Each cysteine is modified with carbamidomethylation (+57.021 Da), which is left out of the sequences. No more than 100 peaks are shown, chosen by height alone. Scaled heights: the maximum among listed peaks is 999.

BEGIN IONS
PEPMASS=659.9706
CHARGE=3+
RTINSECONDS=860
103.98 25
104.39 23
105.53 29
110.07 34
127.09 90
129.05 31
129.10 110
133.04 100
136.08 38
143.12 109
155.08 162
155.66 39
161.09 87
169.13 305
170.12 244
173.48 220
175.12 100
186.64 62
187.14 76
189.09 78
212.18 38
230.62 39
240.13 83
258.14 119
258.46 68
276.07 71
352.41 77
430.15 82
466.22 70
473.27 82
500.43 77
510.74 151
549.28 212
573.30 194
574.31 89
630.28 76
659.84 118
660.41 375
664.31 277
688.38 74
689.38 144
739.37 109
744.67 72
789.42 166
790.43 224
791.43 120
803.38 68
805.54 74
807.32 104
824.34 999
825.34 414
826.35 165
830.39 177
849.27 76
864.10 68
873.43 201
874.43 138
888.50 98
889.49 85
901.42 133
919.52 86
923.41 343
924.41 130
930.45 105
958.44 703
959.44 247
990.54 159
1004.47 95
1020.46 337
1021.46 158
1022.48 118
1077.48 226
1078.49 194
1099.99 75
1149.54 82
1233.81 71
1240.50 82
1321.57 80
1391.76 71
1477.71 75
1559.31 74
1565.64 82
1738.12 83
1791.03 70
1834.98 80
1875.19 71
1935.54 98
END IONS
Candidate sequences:
1. TSIRDPCAGPVCDCK[hydroxyisobutyryl]R (highly likely, 90%)
Calculated monoisotopic mass: 1976.8867 Da
Precursor mass error: +1.7 ppm
Backbone bonds with an ion: 10 of 15
From protein: Voltage-dependent calcium channel subunit alpha-2/delta-1 (Cacna2d1, O08532)
Residues: 828-843
Peak annotations: internal GP-CO 127.09 | C(cam) immonium 133.04 | internal GP 155.08 | a2 161.09 | y1 175.12 | b2 189.09 | internal CD 276.07 | y7++ 510.74 | y3 549.28 | b5 573.30 | b5 isotope 574.31 | y4 664.31 | y5-NH3 807.32 | y5 824.34 | y5 isotope 825.34 | y5 2nd isotope 826.35 | b7 830.39 | a8 873.43 | b8 901.42 | y6 923.41 | y6 isotope 924.41 | a9 930.45 | b9 958.44 | b9 isotope 959.44 | y7 1020.46 | y7 isotope 1021.46 | y8 1077.48 | y8 isotope 1078.49

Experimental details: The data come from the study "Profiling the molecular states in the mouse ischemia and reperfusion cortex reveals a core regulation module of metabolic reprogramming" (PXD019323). Species: Mus musculus. Peptides were produced with trypsin as the protease. The instrument in this experiment was Q Exactive Plus; ions were fragmented by HCD.